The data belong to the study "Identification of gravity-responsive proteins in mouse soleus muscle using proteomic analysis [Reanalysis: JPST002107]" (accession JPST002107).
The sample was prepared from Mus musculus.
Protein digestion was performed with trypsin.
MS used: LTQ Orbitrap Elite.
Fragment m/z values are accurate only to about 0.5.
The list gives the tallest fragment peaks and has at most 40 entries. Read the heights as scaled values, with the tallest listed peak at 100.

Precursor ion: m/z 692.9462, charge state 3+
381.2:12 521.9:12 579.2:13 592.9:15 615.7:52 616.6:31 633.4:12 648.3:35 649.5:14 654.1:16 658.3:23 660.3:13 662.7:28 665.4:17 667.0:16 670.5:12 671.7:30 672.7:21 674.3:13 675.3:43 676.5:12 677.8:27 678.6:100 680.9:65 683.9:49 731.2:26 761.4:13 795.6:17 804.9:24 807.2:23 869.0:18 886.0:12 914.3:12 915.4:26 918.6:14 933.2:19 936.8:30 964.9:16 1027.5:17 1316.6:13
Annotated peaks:
mz,ion
648.3,y5
761.4,y6
381.2,y6++
662.7,y11++
731.2,y12++
795.6,y13++
914.3,b7
1027.5,b8
1316.6,b11
649.5,y5 iso1
Call: C[+39.9949]SQEEHC[+57.0215]LSSDLDDDRK, 35%
Measured neutral mass: 2075.817 Da